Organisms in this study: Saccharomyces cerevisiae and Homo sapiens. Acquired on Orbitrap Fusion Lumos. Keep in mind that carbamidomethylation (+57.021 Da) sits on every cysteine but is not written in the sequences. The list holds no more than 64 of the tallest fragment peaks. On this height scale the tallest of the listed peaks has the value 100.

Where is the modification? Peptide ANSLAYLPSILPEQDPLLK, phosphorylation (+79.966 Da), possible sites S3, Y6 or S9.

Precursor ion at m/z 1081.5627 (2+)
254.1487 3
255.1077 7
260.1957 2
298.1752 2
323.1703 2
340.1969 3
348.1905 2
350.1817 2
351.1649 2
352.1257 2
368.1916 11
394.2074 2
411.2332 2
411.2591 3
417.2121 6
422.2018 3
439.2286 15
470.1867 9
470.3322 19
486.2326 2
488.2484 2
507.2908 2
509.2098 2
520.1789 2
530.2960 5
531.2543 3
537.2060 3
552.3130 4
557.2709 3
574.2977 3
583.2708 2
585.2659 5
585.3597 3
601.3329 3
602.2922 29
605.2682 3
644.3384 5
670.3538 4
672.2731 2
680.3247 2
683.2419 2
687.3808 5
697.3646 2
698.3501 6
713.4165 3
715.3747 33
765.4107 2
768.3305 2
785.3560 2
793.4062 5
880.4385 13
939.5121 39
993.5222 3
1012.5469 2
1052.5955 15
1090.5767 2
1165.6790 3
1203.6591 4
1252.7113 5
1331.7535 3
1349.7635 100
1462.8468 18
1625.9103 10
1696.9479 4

Take b5+ at 537.2060, y14+ at 1625.9103 and y15+ at 1696.9479: this evidence fits S3 and not Y6. The signal assigned to y12+ at 1349.7635, y13+ at 1462.8468 and y14+ at 1625.9103 is compatible with S3 and not with S9. The site turns out to be S3: ANS[Phospho]LAYLPSILPEQDPLLK.

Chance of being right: 99%
Interpreted peaks:
255.11 b3-H3PO4+
260.20 y2+
298.18 int LPS
348.19 int LAY
352.13 int S[Phospho]LA
368.19 b4-H3PO4+
411.26 int LPSI
439.23 b5-H3PO4+
470.19 int PEQD
470.33 y4+
509.21 a5+
520.18 b5-NH3+
537.21 b5+
585.36 y5+
602.29 b6-H3PO4+
680.32 int PEQDPL
683.24 b6-NH3+
713.42 y6+
715.37 b7-H3PO4+
939.51 y8+
1012.55 b10-H3PO4+
1052.60 y9+
1165.68 y10+
1252.71 y11+
1331.75 y12-H2O+
1349.76 y12+
1462.85 y13+
1625.91 y14+
1696.95 y15+